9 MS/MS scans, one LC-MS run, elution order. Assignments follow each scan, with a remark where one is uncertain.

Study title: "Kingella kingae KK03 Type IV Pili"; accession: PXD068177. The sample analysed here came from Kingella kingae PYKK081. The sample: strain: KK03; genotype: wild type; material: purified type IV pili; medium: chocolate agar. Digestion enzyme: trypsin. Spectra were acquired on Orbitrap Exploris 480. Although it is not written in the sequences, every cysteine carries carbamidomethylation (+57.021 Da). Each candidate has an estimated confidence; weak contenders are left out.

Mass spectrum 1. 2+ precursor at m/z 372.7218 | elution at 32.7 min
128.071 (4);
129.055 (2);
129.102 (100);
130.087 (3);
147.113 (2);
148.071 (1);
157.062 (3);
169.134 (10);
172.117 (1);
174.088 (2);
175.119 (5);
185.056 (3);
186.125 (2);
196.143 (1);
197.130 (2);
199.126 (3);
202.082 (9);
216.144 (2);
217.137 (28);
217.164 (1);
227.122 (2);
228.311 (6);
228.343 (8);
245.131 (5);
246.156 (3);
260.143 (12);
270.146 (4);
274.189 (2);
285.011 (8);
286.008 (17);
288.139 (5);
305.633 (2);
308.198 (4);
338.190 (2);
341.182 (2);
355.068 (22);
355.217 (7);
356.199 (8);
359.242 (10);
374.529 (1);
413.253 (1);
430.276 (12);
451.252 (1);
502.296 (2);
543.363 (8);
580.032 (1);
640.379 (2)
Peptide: SNLALAR (0.85)
Mods: none
Precursor mass error: +0.1 ppm
Matched intensity: 16%
Fragment assignments: y1 = 175.12, y2 = 246.16, y3 = 359.24, y4 = 430.28, y5 = 543.36, b2 = 202.08, y4-NH3 = 413.25, y6-NH3 = 640.38, b2-NH3 = 185.06, a2 = 174.09

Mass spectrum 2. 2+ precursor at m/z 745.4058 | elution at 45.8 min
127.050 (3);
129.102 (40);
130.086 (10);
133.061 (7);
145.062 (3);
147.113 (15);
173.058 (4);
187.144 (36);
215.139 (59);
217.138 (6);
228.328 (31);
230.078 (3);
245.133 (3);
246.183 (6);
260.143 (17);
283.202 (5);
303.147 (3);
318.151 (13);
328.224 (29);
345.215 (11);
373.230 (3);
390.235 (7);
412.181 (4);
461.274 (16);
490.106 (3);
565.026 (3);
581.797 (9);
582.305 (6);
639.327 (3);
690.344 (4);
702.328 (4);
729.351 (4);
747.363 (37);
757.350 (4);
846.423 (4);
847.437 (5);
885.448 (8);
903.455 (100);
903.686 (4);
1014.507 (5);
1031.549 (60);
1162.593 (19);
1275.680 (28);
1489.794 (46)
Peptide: TLIMKGVGNDAGSVK (0.99)
Mods: none
Precursor mass error: +0.0 ppm
Matched intensity: 77%
Fragment assignments: y1 = 147.11, y2 = 246.18, y4 = 390.24, y5 = 461.27, y7 = 690.34, y8 = 747.36, y9 = 846.42, y10 = 903.46, y11 = 1031.55, y12 = 1162.59, y12++ = 581.80, y13 = 1275.68, b2 = 215.14, b3 = 328.22, y1-H2O = 129.10, y1-NH3 = 130.09, y8-H2O = 729.35, y10-H2O = 885.45, a2 = 187.14, int GS-H2O = 127.05, int GS = 145.06, int IM-CO = 217.14, int ND = 230.08, int IM = 245.13, int MK = 260.14, int IMK = 373.23

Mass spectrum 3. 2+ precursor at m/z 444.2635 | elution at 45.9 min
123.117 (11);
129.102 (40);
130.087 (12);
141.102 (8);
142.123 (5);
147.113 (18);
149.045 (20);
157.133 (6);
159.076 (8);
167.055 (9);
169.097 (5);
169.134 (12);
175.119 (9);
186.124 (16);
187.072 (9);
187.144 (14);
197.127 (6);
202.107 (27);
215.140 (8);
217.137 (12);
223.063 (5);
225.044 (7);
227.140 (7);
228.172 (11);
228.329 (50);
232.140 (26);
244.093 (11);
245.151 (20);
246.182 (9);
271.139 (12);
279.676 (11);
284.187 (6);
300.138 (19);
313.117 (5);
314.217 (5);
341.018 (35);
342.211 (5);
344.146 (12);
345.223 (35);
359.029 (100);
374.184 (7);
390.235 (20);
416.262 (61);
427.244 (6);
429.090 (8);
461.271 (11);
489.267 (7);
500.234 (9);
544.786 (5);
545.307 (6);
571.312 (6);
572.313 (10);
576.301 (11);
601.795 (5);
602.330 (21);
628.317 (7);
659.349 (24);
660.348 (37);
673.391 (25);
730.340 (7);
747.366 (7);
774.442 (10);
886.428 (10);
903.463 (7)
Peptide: LTALDQVK (0.70)
Fragment assignments: y1 = 147.11, y2 = 246.18, y4 = 489.27, y6 = 673.39, y7 = 774.44, b2 = 215.14, y1-H2O = 129.10, y1-NH3 = 130.09, b2-H2O = 197.13, a2 = 187.14
Another precursor seems to contribute: VKVDEVGGEALGR [z=3] - y1 = 175.12, b2 = 228.17, y2 = 232.14, y3 = 345.22, y4 = 416.26, y5 = 545.31, b5 = 571.31, y6 = 602.33, y7 = 659.35

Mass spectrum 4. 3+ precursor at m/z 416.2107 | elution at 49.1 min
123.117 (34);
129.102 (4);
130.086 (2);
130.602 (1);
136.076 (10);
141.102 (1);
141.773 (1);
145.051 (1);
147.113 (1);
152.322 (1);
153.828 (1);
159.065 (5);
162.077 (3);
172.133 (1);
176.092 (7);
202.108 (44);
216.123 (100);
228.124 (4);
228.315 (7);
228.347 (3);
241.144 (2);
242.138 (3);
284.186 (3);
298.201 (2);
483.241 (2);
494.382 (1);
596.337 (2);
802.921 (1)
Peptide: YDLSATLHGNR (0.60)
Fragment assignments: y4 = 483.24, y5 = 596.34, immonium Y = 136.08

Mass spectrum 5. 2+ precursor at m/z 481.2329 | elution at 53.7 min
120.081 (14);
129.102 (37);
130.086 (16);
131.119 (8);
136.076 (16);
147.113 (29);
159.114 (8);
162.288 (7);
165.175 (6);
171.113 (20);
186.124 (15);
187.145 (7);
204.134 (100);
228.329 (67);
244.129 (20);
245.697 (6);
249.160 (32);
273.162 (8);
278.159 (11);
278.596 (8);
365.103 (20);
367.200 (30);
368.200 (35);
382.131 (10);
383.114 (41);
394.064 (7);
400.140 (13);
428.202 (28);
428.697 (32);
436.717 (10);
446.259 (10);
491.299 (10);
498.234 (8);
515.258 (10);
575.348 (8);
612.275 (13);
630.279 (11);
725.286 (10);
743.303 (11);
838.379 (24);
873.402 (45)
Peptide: unidentified

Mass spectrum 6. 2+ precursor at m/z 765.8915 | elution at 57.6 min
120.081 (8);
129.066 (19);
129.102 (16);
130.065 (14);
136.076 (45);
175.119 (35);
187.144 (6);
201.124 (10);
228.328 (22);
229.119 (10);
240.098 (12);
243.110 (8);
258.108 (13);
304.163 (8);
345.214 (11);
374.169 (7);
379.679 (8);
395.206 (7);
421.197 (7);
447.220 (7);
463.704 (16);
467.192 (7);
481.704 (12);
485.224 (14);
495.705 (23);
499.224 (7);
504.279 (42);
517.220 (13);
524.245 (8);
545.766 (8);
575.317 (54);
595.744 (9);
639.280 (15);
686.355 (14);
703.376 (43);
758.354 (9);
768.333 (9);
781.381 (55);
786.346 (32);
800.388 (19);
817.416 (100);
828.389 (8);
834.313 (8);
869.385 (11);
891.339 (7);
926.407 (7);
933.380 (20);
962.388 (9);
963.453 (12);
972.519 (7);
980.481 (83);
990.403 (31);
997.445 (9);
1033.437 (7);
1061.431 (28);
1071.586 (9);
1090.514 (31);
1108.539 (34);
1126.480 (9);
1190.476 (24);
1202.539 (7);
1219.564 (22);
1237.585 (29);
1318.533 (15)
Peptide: EGSSVVNIQAVNDAK (0.60)
Fragment assignments: y4 = 447.22, y9 = 972.52, y10 = 1071.59, y1-H2O = 129.10, y2-NH3 = 201.12
Another precursor seems to contribute: VEGHTDFM[+15.9949]GAEQYNQALSER [z=3] - y1 = 175.12, b2 = 229.12, y2 = 304.16, y4 = 504.28, b5 = 524.25, y5 = 575.32, y6 = 703.38, b7 = 786.35, y7 = 817.42, b8 = 933.38, y8 = 980.48, b9 = 990.40, b10 = 1061.43, y9 = 1108.54, b11 = 1190.48, y10 = 1237.59, b12 = 1318.53

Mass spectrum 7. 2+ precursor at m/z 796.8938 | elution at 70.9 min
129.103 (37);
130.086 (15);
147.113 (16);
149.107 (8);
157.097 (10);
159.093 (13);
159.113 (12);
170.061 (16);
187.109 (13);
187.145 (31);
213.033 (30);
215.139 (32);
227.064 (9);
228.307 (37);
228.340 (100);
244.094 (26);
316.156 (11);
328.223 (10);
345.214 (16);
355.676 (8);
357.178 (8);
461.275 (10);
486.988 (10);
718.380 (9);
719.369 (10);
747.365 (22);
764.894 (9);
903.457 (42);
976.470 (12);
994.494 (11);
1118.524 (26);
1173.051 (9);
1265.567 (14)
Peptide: unidentified

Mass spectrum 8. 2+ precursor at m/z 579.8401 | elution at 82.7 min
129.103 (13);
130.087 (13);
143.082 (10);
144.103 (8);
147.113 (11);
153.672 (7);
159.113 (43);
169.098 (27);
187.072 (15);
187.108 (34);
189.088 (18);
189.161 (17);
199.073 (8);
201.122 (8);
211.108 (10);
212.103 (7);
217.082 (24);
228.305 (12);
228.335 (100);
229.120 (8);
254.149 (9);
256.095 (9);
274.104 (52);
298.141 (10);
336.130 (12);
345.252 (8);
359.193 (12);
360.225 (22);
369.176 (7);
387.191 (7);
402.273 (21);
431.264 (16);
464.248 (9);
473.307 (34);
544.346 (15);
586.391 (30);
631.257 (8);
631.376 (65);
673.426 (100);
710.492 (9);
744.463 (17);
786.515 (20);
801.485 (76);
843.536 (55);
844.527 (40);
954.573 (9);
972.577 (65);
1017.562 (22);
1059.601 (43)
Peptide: no confident match

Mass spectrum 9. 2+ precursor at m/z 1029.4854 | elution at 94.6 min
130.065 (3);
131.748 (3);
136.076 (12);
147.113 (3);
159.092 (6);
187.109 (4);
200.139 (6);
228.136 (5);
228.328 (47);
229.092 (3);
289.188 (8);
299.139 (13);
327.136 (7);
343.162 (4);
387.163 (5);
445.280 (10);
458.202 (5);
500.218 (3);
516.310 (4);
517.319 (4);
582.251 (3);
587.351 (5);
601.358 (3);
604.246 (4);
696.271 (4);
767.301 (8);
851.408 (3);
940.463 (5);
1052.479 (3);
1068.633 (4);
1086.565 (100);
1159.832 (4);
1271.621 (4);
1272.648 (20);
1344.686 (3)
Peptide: no peptide assigned